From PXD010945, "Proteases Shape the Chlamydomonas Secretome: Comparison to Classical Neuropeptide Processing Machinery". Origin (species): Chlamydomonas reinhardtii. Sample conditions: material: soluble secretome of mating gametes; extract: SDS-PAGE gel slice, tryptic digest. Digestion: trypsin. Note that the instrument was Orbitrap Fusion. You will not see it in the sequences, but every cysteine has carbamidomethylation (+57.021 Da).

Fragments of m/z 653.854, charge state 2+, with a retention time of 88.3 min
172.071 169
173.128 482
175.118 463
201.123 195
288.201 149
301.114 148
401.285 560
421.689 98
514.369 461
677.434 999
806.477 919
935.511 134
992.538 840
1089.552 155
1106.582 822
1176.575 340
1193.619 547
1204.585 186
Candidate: LSNGEEYILIR
Reliability: almost certain
Next best: none found
Elemental formula: C58H95N15O19
Monoisotopic mass: 1305.6929 Da
Intensity explained: 96%
Bonds covered: 10 of 10
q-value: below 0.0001
From protein: 20 kDa chaperonin, chloroplastic (CHLRE_12g505850v5, A8IJY7)
Location: 113-123
Measured neutral mass: 1305.693 Da
Stretches of unproven order: none
Annotated peaks: [(172.071, "internal-NG"), (173.128, "a2"), (175.118, "y1"), (201.123, "b2"), (288.201, "y2"), (301.114, "internal-NGE"), (401.285, "y3"), (514.369, "y4"), (677.434, "y5"), (806.477, "y6"), (935.511, "y7"), (992.538, "y8"), (1089.552, "y9-NH3"), (1106.582, "y9"), (1176.575, "y10-NH3"), (1193.619, "y10")]